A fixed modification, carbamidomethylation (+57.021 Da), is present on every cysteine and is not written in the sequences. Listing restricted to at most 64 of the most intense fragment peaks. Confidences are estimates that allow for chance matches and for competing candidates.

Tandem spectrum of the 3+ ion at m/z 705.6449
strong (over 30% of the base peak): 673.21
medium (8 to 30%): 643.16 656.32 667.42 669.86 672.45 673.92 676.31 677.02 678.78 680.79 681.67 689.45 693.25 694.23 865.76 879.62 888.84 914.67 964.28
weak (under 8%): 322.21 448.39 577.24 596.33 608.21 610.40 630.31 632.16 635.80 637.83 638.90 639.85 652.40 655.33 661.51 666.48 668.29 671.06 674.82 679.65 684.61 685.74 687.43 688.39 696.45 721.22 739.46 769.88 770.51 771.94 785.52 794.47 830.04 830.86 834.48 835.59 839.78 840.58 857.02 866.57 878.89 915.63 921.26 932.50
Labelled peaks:
  635.80 y9(2+)
  643.16 y15(3+)
  673.21 prec-H3PO4(3+)
  676.31 y5
  677.02 y16(3+)
  785.52 b14-H3PO4(2+)
  865.76 b15-H3PO4(2+) or y14-H3PO4(2+)
  878.89 y13(2+)
  914.67 y14(2+) or b15(2+)
  964.28 y15(2+)
Candidates:
* STVASMMHRQET(ph)VECLR: probable, 90%
* STVAS(ph)MMHRQETVECLR: outside chance, 5%
Modifications: phosphorylation on T12
Elemental formula: C81H140N27O31PS3
Mass error: +1.0 ppm
Intensity explained: 35%
Cleavages seen: 5 of 16
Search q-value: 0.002
Protein's organism: Mus musculus
Order not fixed by the main ion series: V3-A4, S5-H8, R9-T12, V13-R17

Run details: Material from Mus musculus was analysed. Sample conditions: material: secondary neurospheres (neural stem cells). Cleavage enzyme: trypsin. These spectra were measured on LTQ Orbitrap. MS2 resolution: low (0.5 m/z tolerance).